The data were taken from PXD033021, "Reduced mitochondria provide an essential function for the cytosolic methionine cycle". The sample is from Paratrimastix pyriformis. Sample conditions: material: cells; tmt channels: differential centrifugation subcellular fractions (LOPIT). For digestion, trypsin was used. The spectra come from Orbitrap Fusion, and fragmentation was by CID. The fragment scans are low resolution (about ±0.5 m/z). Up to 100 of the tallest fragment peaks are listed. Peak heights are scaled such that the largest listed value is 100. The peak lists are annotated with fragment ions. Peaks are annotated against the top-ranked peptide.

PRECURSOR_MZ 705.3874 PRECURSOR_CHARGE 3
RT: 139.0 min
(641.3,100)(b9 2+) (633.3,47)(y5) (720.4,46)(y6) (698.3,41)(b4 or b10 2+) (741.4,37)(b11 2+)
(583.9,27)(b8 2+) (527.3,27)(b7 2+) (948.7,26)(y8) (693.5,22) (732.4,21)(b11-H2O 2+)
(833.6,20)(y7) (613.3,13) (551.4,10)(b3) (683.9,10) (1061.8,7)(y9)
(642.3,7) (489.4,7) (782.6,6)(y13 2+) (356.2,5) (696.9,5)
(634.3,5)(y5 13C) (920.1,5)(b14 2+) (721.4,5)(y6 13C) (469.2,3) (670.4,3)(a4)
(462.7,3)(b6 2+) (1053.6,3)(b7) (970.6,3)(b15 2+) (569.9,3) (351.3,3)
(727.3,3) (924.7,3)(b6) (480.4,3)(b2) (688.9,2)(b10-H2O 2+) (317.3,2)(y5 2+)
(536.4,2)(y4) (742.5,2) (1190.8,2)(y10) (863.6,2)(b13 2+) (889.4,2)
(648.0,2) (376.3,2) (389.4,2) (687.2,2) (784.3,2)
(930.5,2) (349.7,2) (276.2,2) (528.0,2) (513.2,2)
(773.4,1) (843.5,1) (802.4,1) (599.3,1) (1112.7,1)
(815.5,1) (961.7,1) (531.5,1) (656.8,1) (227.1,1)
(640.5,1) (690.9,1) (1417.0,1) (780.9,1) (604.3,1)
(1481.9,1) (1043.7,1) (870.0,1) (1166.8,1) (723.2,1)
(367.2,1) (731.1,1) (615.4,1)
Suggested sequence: [TMT6plex]-HIAFPEELDLSPFLTR
Certainty: high, 99%
Modifications: a TMT 6/10/11-plex tag on the N-terminus; Molecular formula: C96[13C]4H153N22[15N]O27; Theoretical neutral mass: 2113.1411 Da; Error: -0.3 ppm; Matched intensity: 78%; Bond coverage: 12 of 15; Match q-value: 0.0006; From protein: ubiquitinyl hydrolase 1 (PAPYR_9203, A0ABQ8UD28); Position in protein: 362-377; Protein's organism: Paratrimastix pyriformis; Observed mass: 2113.140 Da; Order not fixed by the main ion series: H1-I2, F4-E6